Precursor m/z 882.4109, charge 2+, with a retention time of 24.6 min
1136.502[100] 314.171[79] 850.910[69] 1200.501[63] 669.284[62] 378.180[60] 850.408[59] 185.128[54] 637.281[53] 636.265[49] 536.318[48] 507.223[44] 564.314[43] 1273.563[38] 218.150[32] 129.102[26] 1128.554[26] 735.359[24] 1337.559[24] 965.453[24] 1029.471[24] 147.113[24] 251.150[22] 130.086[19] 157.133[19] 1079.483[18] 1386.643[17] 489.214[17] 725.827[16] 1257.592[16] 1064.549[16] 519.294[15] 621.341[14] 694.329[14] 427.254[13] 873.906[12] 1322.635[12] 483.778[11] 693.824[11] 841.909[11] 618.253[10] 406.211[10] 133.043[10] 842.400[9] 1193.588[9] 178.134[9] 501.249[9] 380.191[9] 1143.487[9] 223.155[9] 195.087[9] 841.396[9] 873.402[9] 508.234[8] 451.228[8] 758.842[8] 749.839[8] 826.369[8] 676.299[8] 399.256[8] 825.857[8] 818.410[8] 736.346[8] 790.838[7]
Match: LAELHGNM[Oxidation]FVEEC[Carbamidomethyl]AK
Conf.: 0.99
Not ruled out: n/a
Modified residues: oxidation on M8 and carbamidomethylation on C13
Chemical formula: C75H118N20O25S2
Mass error: +3.1 ppm
Explained intensity: 85%
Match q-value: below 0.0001
Neutral mass: 1762.807 Da
Order not shown by the fragments: L1-A2, N7-V10
Assigned peaks: 1136.502 is y10-CH4SO | 314.171 is b3 | 850.910 is p-CH4SO²⁺ isotope | 1200.501 is y10 | 669.284 is y11²⁺ | 378.180 is y3 | 850.408 is p-CH4SO²⁺ | 185.128 is b2 | 637.281 is y11-CH4SO²⁺ | 636.265 is y5 | 536.318 is a5 | 507.223 is y4 | 564.314 is b5 | 1273.563 is y11-CH4SO | 218.150 is y2 | 129.102 is y1-H2O | 1128.554 is b10 | 1337.559 is y11 | 147.113 is y1 | 251.150 is LH internal | 130.086 is y1-NH3 | 157.133 is a2 | 1079.483 is y9-CH4SO | 1386.643 is b12 | 489.214 is y4-H2O | 725.827 is y12²⁺ | 1257.592 is b11 | 1064.549 is b10-CH4SO | 621.341 is b6 | 694.329 is b12²⁺ isotope | 427.254 is b4 | 873.906 is p-H2O²⁺ isotope | 1322.635 is b12-CH4SO | 693.824 is b12²⁺ | 618.253 is y5-H2O | 133.043 is Imm-C(cam) | 1193.588 is b11-CH4SO | 380.191 is ELH internal | 1143.487 is y9 | 223.155 is LH-CO internal | 195.087 is HG internal | 873.402 is p-H2O²⁺ | 451.228 is AELH internal | 818.410 is b8-CH4SO

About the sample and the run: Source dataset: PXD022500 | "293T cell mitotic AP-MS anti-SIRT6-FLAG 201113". Sample from Homo sapiens. Proteins were digested with trypsin. How were the spectra acquired? On Q Exactive HF, using HCD.